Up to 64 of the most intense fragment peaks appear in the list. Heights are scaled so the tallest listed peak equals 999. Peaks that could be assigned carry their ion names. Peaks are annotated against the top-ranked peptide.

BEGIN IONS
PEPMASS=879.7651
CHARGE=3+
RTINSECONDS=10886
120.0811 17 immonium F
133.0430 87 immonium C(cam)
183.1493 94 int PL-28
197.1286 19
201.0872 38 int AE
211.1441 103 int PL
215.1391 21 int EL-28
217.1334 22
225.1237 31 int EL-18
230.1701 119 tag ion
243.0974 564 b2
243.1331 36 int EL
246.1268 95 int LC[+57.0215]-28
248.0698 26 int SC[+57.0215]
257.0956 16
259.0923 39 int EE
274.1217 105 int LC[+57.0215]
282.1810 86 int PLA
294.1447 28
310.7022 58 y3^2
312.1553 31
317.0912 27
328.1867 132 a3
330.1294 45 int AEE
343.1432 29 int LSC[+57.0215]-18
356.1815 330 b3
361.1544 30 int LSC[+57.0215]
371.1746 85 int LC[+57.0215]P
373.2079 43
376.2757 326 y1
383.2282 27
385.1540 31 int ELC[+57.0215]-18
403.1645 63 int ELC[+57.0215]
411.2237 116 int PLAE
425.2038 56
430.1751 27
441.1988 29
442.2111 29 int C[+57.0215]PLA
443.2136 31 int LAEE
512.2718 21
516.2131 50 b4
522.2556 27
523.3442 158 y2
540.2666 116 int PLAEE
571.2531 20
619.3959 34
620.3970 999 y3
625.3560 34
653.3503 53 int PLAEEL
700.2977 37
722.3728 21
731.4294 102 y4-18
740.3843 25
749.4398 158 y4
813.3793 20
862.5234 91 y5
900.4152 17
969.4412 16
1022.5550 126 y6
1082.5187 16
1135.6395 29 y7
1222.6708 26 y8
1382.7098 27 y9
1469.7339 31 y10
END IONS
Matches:
1) [+42.0106]-AELC[+57.0215]PLAEELSC[+57.0215]SIC[+57.0215]LEPFK[+229.1629]	high, 99%
Modified residues: acetylation on the N-terminus, carbamidomethylation on C4, carbamidomethylation on C12, carbamidomethylation on C15 and a TMT 6/10/11-plex tag on K20 | Elemental formula: C112[13C]4H186N25[15N]O37S3 | Calculated mass: 2636.2739 Da | Bonds covered: 13 of 19 | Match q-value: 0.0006 | Protein: E3 ubiquitin/ISG15 ligase TRIM25 (TRIM25, Q14258) | Location: 2-21 | Organism: Homo sapiens | Precursor neutral mass: 2636.273 Da | Order not shown by the fragments: A1-E2, P5-L10

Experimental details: Sample species: Homo sapiens. The sample was digested using trypsin. MS2 spectra: HCD, acquired on Q Exactive.